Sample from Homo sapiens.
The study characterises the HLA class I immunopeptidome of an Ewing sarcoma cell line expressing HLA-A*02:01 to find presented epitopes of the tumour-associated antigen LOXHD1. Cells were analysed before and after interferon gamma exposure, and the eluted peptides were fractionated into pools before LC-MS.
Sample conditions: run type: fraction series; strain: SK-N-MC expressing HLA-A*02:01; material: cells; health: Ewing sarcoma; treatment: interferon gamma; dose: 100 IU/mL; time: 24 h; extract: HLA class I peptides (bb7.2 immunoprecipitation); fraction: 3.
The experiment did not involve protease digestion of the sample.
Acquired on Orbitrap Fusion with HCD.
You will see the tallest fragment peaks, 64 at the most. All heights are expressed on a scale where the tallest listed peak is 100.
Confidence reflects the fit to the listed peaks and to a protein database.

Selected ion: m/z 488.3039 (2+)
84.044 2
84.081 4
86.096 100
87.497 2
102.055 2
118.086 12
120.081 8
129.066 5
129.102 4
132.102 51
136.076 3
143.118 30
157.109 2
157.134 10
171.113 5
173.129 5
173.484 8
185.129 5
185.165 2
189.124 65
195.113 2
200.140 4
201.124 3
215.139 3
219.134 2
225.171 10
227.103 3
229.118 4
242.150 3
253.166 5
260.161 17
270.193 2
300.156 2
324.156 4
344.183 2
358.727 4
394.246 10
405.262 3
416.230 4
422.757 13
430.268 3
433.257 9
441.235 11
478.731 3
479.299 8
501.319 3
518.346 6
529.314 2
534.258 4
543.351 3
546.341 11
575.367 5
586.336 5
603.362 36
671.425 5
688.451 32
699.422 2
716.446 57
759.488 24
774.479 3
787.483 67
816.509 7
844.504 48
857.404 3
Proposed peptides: {"RLYIGLAGL": 0.99}
Calculated monoisotopic mass: 974.5913 Da; Protein: Proteasome subunit beta type-3 (PSMB3, P49720); Protein's organism: Homo sapiens; Residues the ladder does not order: R1-L2
Matched peaks:
84.044 2 ?
84.081 4 ?
86.096 100 imm L/I
87.497 2 ?
102.055 2 ?
118.086 12 ?
120.081 8 ?
129.066 5 internal AG
129.102 4 ?
132.102 51 y1
136.076 3 imm Y
143.118 30 ?
157.109 2 ?
157.134 10 internal LA-CO
171.113 5 y2-H2O
173.129 5 ?
173.484 8 ?
185.129 5 internal LA
185.165 2 ?
189.124 65 y2
195.113 2 ?
200.140 4 ?
201.124 3 ?
215.139 3 ?
219.134 2 ?
225.171 10 ?
227.103 3 ?
229.118 4 ?
242.150 3 y3-H2O
253.166 5 b2-NH3
260.161 17 y3
270.193 2 b2
300.156 2 ?
324.156 4 ?
344.183 2 ?
358.727 4 b6²⁺
394.246 10 b7²⁺
405.262 3 a3
416.230 4 b3-NH3
422.757 13 b8²⁺
430.268 3 y5
433.257 9 b3
441.235 11 ?
478.731 3 ?
479.299 8 prec-H2O²⁺
501.319 3 ?
518.346 6 a4
529.314 2 b4-NH3
534.258 4 ?
543.351 3 y6
546.341 11 b4
575.367 5 a5
586.336 5 b5-NH3
603.362 36 b5
671.425 5 ?
688.451 32 a6
699.422 2 b6-NH3
716.446 57 b6
759.488 24 a7
774.479 3 ?
787.483 67 b7
816.509 7 a8
844.504 48 b8
857.404 3 ?